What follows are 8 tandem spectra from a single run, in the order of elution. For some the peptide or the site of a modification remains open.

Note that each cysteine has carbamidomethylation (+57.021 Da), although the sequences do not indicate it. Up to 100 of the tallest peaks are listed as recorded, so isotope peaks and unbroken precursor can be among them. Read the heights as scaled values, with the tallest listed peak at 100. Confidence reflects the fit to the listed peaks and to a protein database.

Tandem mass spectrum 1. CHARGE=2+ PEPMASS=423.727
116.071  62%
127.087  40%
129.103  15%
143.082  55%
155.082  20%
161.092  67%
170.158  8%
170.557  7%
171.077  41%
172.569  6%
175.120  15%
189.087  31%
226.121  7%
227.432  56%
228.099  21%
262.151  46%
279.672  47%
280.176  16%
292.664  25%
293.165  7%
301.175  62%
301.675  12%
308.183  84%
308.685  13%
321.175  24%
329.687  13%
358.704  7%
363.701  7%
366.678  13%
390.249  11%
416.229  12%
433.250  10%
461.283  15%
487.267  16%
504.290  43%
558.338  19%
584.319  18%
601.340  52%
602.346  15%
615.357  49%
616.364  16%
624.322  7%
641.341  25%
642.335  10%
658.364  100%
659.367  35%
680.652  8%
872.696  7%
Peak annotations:
mz,ion
175.120,y1+
262.151,y2+
433.250,y3+
504.290,y4+
601.340,y5+
301.175,y5++
658.364,y6+
329.687,y6++
189.087,b2+
416.229,y3-NH3+
487.267,y4-NH3+
584.319,y5-NH3+
292.664,y5-NH3++
641.341,y6-NH3+
321.175,y6-NH3++
171.077,b2-H2O+
228.099,b3-H2O+
161.092,a2+
127.087,int GP-CO
155.082,int GP
226.121,int GPA
293.165,y5-NH3++ isotope
301.675,y5++ isotope
602.346,y5+ isotope
659.367,y6+ isotope
Ranking:
* STGPAK(+43.01)SR (90%)
Backbone bonds with an ion: 6 of 7; Precursor neutral mass: 845.439 Da

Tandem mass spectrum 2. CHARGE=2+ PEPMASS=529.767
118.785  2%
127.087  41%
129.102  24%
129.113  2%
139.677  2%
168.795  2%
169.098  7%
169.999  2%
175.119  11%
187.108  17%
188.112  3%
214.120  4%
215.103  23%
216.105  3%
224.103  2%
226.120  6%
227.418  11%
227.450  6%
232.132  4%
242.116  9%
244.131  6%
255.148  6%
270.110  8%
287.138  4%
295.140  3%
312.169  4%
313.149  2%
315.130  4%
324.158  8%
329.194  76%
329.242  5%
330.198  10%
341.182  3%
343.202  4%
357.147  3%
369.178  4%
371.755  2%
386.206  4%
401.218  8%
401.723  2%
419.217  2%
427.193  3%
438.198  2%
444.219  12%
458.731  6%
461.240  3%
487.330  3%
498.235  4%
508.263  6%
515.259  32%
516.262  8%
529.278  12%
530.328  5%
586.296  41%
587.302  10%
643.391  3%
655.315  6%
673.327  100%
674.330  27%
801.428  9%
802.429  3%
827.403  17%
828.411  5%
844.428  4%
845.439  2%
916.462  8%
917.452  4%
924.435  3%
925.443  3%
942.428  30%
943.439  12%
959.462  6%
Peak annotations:
mz,ion
175.119,y1+
329.194,y3+
444.219,y4+
515.259,y5+
586.296,y6+
673.327,y7+
844.428,y8+
959.462,y9+
215.103,b2+
386.206,b3+
255.148,y2-NH3+
312.169,y3-NH3+
427.193,y4-NH3+
498.235,y5-NH3+
655.315,y7-H2O+
827.403,y8-NH3+
942.428,y9-NH3+
369.178,b3-NH3+
187.108,a2+
270.110,int DGP
287.138,int DK(+43.01)
315.130,int AADG
401.218,int K(+43.01)SAA
129.113,Imm-R
188.112,a2+ isotope
216.105,b2+ isotope
330.198,y3+ isotope
516.262,y5+ isotope
587.302,y6+ isotope
674.330,y7+ isotope
828.411,y8-NH3+ isotope
845.439,y8+ isotope
943.439,y9-NH3+ isotope
Ranking:
* VDK(+43.01)SAADGPR (90%)
Backbone bonds with an ion: 8 of 9; Precursor neutral mass: 1057.519 Da

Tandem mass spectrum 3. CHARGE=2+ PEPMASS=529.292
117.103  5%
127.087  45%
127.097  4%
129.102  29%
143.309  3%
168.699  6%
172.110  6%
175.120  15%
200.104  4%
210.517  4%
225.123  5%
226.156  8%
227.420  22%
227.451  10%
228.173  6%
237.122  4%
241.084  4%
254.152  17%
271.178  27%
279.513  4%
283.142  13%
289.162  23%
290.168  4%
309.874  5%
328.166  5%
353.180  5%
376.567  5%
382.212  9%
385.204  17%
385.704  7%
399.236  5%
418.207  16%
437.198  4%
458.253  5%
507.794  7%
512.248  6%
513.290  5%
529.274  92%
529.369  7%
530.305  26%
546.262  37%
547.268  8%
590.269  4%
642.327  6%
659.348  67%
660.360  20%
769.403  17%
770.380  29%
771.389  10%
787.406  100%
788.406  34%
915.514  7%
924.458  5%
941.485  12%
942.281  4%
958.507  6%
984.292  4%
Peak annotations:
mz,ion
175.120,y1+
289.162,y2+
418.207,y3+
546.262,y4+
659.348,y5+
787.406,y6+
958.507,y7+
271.178,b2+
399.236,b3+
642.327,y5-NH3+
769.403,y6-H2O+
770.380,y6-NH3+
385.204,y6-H2O++
941.485,y7-NH3+
254.152,b2-NH3+
382.212,b3-NH3+
290.168,y2+ isotope
385.704,y6-H2O++ isotope
547.268,y4+ isotope
771.389,y6-NH3+ isotope
788.406,y6+ isotope
Ranking:
* VK(+43.01)QLQENR (85%)
Backbone bonds with an ion: 7 of 7; Precursor neutral mass: 1056.569 Da

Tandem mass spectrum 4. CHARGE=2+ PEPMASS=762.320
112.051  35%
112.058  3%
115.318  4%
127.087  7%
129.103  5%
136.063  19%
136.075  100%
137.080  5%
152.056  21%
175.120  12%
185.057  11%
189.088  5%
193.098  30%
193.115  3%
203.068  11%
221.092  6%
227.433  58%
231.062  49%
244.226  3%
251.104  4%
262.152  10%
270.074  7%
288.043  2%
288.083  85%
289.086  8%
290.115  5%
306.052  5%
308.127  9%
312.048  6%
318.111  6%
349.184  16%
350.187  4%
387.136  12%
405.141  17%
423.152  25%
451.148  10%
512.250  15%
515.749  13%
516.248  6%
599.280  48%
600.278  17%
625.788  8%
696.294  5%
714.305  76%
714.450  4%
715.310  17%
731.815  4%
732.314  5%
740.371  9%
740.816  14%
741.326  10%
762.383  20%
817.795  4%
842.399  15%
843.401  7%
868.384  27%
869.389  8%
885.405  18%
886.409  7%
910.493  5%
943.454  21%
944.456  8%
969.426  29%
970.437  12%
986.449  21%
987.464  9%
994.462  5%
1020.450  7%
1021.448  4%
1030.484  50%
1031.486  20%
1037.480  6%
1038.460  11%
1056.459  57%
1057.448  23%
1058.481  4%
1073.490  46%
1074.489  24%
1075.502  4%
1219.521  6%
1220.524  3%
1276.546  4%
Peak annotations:
mz,ion
175.120,y1+
262.152,y2+
349.184,y3+
512.250,y4+
599.280,y5+
714.305,y6+
885.405,y7+
986.449,y8+
1073.490,y9+
231.062,b2+
288.083,b3+
451.148,b4+
696.294,y6-H2O+
868.384,y7-NH3+
969.426,y8-NH3+
1056.459,y9-NH3+
1219.521,y10-NH3+
1276.546,y11-NH3+
270.074,b3-H2O+
203.068,a2+
423.152,a4+
189.088,int ST
193.098,int GY-CO
221.092,int GY
251.104,int YS
290.115,int GYS-H2O
308.127,int GYS
136.075,Imm-Y
137.080,Imm-Y isotope
289.086,b3+ isotope
350.187,y3+ isotope
600.278,y5+ isotope
715.310,y6+ isotope
869.389,y7-NH3+ isotope
886.409,y7+ isotope
970.437,y8-NH3+ isotope
1074.489,y9+ isotope
1220.524,y10-NH3+ isotope
Ranking:
* DDGYSTK(+43.01)DSYSSR (90%)
Backbone bonds with an ion: 11 of 12; Precursor neutral mass: 1522.625 Da

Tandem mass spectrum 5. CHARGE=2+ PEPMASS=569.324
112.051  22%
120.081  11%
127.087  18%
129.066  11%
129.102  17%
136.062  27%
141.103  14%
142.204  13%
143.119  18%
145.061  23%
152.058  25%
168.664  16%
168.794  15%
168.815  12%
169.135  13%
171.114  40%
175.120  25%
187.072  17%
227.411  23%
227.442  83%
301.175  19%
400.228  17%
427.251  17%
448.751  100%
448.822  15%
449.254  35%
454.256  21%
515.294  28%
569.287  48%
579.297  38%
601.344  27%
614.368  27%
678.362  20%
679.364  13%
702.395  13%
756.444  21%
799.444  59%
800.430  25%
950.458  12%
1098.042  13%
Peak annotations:
mz,ion
175.120,y1+
601.344,y5+
301.175,y5++
702.395,y6+
799.444,y7+
400.228,y7++
448.751,y8++
171.114,b2+
143.119,a2+
449.254,y8++ isotope
Ranking:
* AVAPPTPASK(+43.01)R (90%)
Backbone bonds with an ion: 6 of 10; Precursor neutral mass: 1136.633 Da

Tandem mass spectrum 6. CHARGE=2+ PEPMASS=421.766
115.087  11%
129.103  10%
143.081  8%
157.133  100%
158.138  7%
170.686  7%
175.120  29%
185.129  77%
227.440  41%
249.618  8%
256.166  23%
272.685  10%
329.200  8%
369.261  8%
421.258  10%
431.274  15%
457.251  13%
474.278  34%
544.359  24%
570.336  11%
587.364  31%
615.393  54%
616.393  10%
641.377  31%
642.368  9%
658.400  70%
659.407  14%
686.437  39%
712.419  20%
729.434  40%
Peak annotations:
mz,ion
175.120,y1+
474.278,y3+
587.364,y4+
658.400,y5+
729.434,y6+
185.129,b2+
256.166,b3+
457.251,y3-NH3+
570.336,y4-NH3+
641.377,y5-NH3+
157.133,a2+
115.087,int AA-CO
143.081,int AA
158.138,a2+ isotope
659.407,y5+ isotope
Ranking:
* LAALQK(+43.01)R (90%)
Backbone bonds with an ion: 5 of 6; Precursor neutral mass: 841.517 Da

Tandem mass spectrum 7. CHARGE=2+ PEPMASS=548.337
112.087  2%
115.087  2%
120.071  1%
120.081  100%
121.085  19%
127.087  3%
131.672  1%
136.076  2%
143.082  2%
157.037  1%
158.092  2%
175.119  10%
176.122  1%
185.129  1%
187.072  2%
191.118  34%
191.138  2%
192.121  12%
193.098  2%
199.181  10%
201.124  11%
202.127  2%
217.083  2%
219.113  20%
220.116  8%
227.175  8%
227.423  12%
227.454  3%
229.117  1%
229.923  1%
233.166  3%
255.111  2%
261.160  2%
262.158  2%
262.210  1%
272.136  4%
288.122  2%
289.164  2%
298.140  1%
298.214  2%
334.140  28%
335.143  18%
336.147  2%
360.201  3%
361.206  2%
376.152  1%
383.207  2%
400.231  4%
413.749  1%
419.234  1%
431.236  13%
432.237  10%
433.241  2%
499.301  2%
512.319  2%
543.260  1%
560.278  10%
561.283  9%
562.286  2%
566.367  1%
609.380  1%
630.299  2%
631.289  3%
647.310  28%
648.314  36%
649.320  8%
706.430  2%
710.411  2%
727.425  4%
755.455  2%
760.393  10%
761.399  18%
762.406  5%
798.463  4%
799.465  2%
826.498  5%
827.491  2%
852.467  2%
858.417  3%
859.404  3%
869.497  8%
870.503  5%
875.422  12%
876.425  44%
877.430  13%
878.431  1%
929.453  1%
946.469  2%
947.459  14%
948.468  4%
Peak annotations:
mz,ion
175.119,y1+
400.231,y3+
499.301,y4+
727.425,y6+
798.463,y7+
869.497,y8+
227.175,b2+
298.214,b3+
158.092,y1-NH3+
383.207,y3-NH3+
852.467,y8-NH3+
199.181,a2+
112.087,Imm-R-NH3
176.122,y1+ isotope
799.465,y7+ isotope
870.503,y8+ isotope
Ranking:
* LLAAGK(+43.01)VPQR (35%)
Precursor neutral mass: 1094.659 Da

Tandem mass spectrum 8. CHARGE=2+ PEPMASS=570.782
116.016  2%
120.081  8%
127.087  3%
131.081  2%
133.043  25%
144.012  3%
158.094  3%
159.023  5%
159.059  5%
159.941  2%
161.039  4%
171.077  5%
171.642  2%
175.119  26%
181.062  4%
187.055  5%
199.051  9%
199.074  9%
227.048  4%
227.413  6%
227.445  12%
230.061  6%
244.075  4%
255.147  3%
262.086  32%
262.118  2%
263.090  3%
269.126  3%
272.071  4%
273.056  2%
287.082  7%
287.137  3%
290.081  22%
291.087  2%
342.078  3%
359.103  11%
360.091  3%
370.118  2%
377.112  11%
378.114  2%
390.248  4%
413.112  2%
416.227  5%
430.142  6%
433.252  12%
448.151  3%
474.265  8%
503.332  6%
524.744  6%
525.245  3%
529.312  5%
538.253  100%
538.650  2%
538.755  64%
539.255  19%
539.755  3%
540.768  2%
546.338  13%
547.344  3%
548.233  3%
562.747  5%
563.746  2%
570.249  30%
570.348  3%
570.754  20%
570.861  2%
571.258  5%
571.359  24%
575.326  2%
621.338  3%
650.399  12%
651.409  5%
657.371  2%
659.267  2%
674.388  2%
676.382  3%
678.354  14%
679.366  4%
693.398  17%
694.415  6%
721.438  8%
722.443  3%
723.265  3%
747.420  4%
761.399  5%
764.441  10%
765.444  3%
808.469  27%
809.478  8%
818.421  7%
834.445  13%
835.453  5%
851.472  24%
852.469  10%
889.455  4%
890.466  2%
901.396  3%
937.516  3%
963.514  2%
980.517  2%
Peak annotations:
mz,ion
175.119,y1+
433.252,y3+
546.338,y4+
693.398,y5+
764.441,y6+
851.472,y7+
980.517,y8+
290.081,b2+
377.112,b3+
448.151,b4+
158.094,y1-NH3+
416.227,y3-NH3+
529.312,y4-NH3+
676.382,y5-NH3+
747.420,y6-NH3+
834.445,y7-NH3+
272.071,b2-H2O+
359.103,b3-H2O+
430.142,b4-H2O+
133.043,a1+
262.086,a2+
120.081,Imm-F
263.090,a2+ isotope
291.087,b2+ isotope
378.114,b3+ isotope
547.344,y4+ isotope
765.444,y6+ isotope
835.453,y7-NH3+ isotope
852.469,y7+ isotope
Ranking:
* CESAFLSK(+43.01)R (90%)
Backbone bonds with an ion: 7 of 8; Precursor neutral mass: 1139.549 Da

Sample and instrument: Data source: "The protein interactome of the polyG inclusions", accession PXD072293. Organism(s): Homo sapiens. The study identifies proteins associated with polyG intranuclear inclusions, relevant to neuronal intranuclear inclusion disease. HEK293T cells expressing nuclear-localized polyG–EGFP were lysed and the inclusions were purified by differential centrifugation and high-salt and sarcosyl washes, then analysed by proteomics. Conditions of this sample: strain: HEK293T; material: cells; genotype: nuclear polyG-EGFP overexpression; treatment: transfection with polyG-EGFP plasmid; time: 48 hours post transfection; extract: purified sarcosyl-insoluble inclusion fraction. Digestion was done with trypsin. Fragmentation: HCD; instrument: timsTOF Pro.